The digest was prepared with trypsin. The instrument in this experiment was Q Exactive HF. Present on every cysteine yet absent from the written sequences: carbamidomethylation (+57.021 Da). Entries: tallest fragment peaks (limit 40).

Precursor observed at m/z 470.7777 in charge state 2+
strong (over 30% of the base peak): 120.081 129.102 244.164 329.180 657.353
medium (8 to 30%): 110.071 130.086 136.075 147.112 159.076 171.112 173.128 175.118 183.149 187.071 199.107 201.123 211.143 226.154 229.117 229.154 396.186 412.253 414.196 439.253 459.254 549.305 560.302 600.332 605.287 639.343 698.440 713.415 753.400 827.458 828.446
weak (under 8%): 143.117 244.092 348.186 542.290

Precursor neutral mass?
939.541 Da, which is the difference m/z − 1.00728 multiplied by 2.

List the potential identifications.
* LGLPTGGTPK	99%

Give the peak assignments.
129.102 is y1-H2O; 130.086 is y1-NH3; 143.117 is a2; 147.112 is y1; 159.076 is int TG; 171.112 is b2; 183.149 is int LP-CO; 199.107 is int PT; 211.143 is int LP; 226.154 is y2-H2O; 244.164 is y2; 329.180 is y7^2; 414.196 is int PTGGT; 459.254 is y5; 542.290 is y6-H2O; 560.302 is y6; 639.343 is y7-H2O; 657.353 is y7; 827.458 is y9

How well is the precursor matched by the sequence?
The m/z should be 470.7767 in theory, so the error is +2.0 ppm.